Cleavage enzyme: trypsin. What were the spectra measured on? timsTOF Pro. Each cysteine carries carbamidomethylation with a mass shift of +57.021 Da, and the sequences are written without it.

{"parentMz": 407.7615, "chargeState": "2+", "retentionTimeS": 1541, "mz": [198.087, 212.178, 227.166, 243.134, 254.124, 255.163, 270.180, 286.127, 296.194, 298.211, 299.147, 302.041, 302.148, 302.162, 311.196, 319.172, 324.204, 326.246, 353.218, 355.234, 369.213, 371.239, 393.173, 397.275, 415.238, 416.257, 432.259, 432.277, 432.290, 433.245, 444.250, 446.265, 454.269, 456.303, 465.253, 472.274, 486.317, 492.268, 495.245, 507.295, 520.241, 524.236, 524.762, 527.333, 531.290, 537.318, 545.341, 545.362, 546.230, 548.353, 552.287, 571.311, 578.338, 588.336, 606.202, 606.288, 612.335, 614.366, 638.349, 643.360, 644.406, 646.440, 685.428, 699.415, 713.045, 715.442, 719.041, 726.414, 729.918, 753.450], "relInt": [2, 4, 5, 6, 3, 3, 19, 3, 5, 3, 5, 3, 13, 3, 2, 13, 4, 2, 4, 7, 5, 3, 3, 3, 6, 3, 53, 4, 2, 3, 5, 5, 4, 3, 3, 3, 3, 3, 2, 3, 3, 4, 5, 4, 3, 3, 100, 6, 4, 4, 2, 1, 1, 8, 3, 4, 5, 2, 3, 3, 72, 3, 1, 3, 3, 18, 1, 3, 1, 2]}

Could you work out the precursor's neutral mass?
813.508 Da, from (m/z − 1.00728) × 2.

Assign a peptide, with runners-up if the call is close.
VAVLISGR
Match confidence: confident
Other contenders: -

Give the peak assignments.
y3	319.17
y4	432.26
y5	545.34
y6	644.41
y7	715.44
b3	270.18
y3-NH3	302.15
y5-H2O	527.33

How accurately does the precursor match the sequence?
From the calculated m/z, 407.7609, an error of +1.5 ppm follows.

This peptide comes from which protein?
Phosphoribosylglycinamide formyltransferase (purN, A0A0H3C8S7), residues 7 to 14.

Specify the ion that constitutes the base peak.
What appears at m/z 545.341 is y5, namely the last 5 residues (LISGR), charge 1+.